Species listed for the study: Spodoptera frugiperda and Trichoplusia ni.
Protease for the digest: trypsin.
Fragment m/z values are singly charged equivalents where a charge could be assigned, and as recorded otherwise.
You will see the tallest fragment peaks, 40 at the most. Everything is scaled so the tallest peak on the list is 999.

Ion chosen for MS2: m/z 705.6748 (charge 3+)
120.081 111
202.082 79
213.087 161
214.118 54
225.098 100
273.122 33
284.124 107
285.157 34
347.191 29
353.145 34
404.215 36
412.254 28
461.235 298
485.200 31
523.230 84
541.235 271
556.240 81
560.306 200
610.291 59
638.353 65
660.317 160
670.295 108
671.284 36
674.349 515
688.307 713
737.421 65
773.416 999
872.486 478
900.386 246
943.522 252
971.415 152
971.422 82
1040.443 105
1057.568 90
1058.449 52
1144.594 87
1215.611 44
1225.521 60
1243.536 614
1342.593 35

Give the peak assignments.
347.191 y3 +AEK | 404.215 y4 +G | 461.235 y5 +G | 560.306 y6 +V | 674.349 y7 +N | 773.416 y8 +V | 872.486 y9 +V | 943.522 y10 +A | 1057.568 y11 +N | 1144.594 y12 +S | 225.098 b2 +HS | 541.235 b5 +STQ | 688.307 b6 +F | 900.386 b8 +PD | 971.422 b9 +A | 1058.449 b10 +S | 1243.536 b12 +NA | 1342.593 b13 +V | 523.230 b5-H2O | 670.295 b6-H2O | 671.284 b6-NH3 | 1040.443 b10-H2O | 1225.521 b12-H2O | 202.082 SN internal | 213.087 PD internal | 214.118 VN internal | 273.122 ASN internal | 284.124 PDA internal | 285.157 NAV internal | 412.254 VVNV internal | 485.200 PDASN internal | 556.240 PDASNA internal | 120.081 immonium F

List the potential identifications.
HSSTQFPDASNAVVNVGGAEK
Probability: 99%

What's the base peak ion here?
The identity of the m/z 773.416 peak is y8: the last 8 residues (VNVGGAEK), charge 1+.

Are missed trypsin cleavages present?
No missed cleavages.

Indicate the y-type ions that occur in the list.
y3, y4, y5, y6, y7, y8, y9, y10, y11 and y12.

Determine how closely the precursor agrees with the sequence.
The deviation from the calculated m/z of 705.6749 is -0.1 ppm.